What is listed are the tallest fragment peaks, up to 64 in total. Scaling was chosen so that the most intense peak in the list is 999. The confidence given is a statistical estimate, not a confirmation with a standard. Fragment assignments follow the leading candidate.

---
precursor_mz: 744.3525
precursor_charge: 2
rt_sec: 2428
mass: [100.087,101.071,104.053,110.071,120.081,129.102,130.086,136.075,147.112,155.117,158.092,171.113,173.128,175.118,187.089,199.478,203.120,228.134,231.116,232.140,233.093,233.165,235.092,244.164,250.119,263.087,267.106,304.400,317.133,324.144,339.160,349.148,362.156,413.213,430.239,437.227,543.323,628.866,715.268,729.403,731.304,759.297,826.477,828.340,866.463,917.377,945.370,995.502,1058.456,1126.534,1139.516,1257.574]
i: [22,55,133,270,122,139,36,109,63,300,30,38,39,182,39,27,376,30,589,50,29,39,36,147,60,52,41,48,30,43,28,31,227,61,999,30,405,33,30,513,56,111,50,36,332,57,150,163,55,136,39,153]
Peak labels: y4 at 430.24, b2 at 231.12, y6 at 729.40, y5 at 543.32, a2 at 203.12, y7 at 866.46, Imm-H at 110.07, b3 at 362.16, y1 at 175.12, y8 at 995.50, y10 at 1257.57, b7 at 945.37, y9 at 1126.53, Imm-M at 104.05, b6 at 759.30, y4-NH3 at 413.21, a7 at 917.38, a6 at 731.30, b8 at 1058.46, internal MM at 263.09, y2 at 232.14, internal HW at 324.14, internal EH at 267.11, internal MM-CO at 235.09, internal HWI at 437.23, y1-NH3 at 158.09
ID: VMMMEHWIPTGR
Estimated confidence: 0.99
Close rivals: -
Calculated mass: 1486.6883 Da
Share of listed intensity explained: 76%
Backbone bonds with an ion: 9 of 11
Protein match: FAD-binding PCMH-type domain-containing protein (PCOR1329_LOCUS17211, A0ABN9R364)
Position in protein: 316-327
Order not shown by the fragments: V1-M2, P9-T10

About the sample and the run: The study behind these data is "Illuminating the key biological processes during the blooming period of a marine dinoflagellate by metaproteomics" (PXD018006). Sample species: Prorocentrum donghaiense. Proteolysis: trypsin. Fragment spectra were generated by HCD and measured on Q Exactive HF.